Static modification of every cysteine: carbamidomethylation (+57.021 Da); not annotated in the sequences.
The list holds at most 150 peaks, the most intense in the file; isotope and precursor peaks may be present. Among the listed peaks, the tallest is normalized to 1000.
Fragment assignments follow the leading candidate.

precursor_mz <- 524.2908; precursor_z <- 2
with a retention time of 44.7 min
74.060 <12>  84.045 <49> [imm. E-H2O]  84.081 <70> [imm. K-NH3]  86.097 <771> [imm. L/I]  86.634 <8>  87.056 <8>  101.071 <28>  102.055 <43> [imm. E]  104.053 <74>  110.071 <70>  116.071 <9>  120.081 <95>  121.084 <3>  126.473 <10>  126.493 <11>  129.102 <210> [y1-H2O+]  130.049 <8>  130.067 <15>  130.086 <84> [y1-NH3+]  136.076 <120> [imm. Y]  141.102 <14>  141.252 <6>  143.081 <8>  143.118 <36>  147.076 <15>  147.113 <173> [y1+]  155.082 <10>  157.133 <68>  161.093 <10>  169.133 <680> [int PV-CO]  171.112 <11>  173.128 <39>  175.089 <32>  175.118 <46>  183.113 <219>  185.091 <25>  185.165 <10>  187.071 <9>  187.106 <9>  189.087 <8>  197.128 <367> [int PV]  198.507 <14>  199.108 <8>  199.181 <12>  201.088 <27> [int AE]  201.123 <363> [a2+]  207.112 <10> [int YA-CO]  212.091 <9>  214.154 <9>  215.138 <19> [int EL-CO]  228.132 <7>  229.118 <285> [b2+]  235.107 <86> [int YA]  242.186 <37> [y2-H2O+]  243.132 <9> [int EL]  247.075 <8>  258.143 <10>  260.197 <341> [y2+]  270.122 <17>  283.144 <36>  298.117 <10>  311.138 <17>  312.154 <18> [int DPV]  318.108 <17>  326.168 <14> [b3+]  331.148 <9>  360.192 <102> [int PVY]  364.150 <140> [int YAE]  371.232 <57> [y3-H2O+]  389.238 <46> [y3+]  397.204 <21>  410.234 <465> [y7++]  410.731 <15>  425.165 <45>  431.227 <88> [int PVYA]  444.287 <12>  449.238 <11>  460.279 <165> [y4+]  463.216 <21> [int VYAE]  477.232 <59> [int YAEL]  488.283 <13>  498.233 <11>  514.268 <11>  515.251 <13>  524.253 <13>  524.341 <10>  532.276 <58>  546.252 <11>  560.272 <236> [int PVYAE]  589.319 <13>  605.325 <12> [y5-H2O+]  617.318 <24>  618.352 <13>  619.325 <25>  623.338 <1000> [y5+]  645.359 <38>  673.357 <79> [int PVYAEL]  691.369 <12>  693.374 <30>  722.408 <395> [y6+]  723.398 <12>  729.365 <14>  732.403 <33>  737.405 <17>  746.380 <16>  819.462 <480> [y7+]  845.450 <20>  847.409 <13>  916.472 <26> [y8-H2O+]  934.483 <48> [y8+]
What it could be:
1. LDPVYAELK - secure
Bond coverage: 8 of 8 | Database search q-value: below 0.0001 | Source protein: Biotin carboxylase (SMACR_09567, A0A8S8ZG96) | Residues: 2070-2078 | Protein's organism: Sordaria macrospora | Precursor neutral mass: 1046.567 Da

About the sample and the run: Sample: Sordaria macrospora. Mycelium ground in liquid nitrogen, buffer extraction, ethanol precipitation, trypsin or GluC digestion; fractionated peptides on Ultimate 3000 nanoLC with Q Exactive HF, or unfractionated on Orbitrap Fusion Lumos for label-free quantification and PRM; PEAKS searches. Conditions of this sample: strain: R19027 (wild type); genotype: wild type; genome: PRJNA391581; material: mycelium; time: 7 days; medium: BMM liquid medium; method: trypsin digestion, pH 8. Digest: trypsin.